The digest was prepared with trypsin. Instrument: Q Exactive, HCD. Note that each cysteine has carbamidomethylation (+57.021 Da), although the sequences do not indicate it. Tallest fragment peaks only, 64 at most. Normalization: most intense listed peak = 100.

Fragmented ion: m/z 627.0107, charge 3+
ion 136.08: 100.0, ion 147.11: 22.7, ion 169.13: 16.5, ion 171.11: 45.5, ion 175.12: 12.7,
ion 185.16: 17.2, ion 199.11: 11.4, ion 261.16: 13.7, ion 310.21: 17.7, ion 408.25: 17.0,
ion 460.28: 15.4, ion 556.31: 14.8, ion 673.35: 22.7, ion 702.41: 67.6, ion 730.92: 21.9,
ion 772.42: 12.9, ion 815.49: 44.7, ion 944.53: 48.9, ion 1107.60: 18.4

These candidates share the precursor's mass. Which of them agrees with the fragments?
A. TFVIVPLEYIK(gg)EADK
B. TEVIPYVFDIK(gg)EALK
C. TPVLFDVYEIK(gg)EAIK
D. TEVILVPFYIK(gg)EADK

TPVLFDVYEIK(gg)EAIK, choice C.

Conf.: 0.99
Marked peaks: immonium Y (136.08), y1 (147.11), a2 (171.11), b2 (199.11), internal LF (261.16), internal PVL (310.21), y6++ (408.25), y4 (460.28), b6 (673.35), y5 (702.41), b7 (772.42), y6 (815.49), y7 (944.53), y8 (1107.60)